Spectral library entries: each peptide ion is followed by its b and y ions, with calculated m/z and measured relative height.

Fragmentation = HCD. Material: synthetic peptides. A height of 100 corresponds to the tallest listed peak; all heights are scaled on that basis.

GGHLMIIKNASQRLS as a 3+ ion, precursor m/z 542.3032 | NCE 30
106.050 9 y1
110.071 22 imm. H
219.134 2 y2
252.109 62 b3
305.163 2 b6++
365.193 29 b4
375.235 5 y3
388.206 5 y7++
425.752 6 b8++
452.254 33 y8++
482.773 11 b9++
496.234 35 b5
503.294 28 y4
508.796 13 y9++
518.292 10 b10++
565.338 11 y10++
590.326 59 y5
609.318 76 b6
625.837 8 b12++
630.858 44 y11++
661.363 58 y6
687.400 43 y12++
722.402 37 b7
755.930 3 y13++
775.406 100 y7
850.497 5 b8
903.501 18 y8
1016.585 4 y9

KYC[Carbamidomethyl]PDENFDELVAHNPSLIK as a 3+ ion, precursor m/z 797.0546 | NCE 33
147.113 66 y1
260.197 38 y2
292.166 20 b2
373.281 13 y3
404.737 27 y7++
440.256 25 y8++
452.196 57 b3
454.184 5 b7++
460.313 8 y4
489.790 13 y9++
527.719 3 b8++
546.332 6 y10++
557.366 99 y5
585.232 10 b9++
610.854 11 y11++
649.753 10 b10++
671.409 62 y6
706.295 6 b11++
741.901 1 y13++
793.319 15 b6
798.923 5 y14++
808.468 65 y7
859.878 11 b14++
879.505 100 y8
907.361 29 b7
916.899 34 b15++
920.957 5 y16++
965.425 3 b16++
969.484 37 y17++
978.573 58 y9
1008.941 11 b17++
1049.499 11 y18++
1054.430 11 b8
1065.484 9 b18++
1091.657 15 y10
1122.026 3 b19++
1131.031 3 y19++
1169.457 28 b9
1220.700 11 y11
1298.499 46 b10
1335.727 13 y12
1411.583 19 b11
1482.795 3 y13
1510.652 6 b12
1581.689 8 b13

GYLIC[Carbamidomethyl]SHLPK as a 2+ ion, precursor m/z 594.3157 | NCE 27
147.113 6 y1
221.092 73 b2
244.166 70 y2
334.176 96 b3
357.250 19 y3
371.189 5 y6++
427.731 32 y7++
447.260 9 b4
484.273 83 y8++
494.309 7 y4
565.805 14 y9++
581.341 25 y5
607.291 2 b5
694.323 1 b6
741.371 100 y6
831.382 10 b7
854.455 73 y7
944.466 27 b8
967.539 29 y8
1041.519 1 b9

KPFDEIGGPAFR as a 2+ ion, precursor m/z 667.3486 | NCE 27
226.155 40 b2
603.301 100 y11++
604.320 60 y6
717.404 20 y7
846.447 40 y8
961.474 40 y9
1108.542 60 y10
1205.595 60 y11

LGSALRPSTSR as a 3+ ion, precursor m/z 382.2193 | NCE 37
171.113 14 b2
175.119 65 y1
262.151 5 y2
274.145 6 y5++
329.182 4 b4
352.196 2 y6++
363.199 3 y3
408.738 7 y7++
444.257 11 y8++
450.231 7 y4
487.773 25 y9++
516.283 89 y10++
547.283 100 y5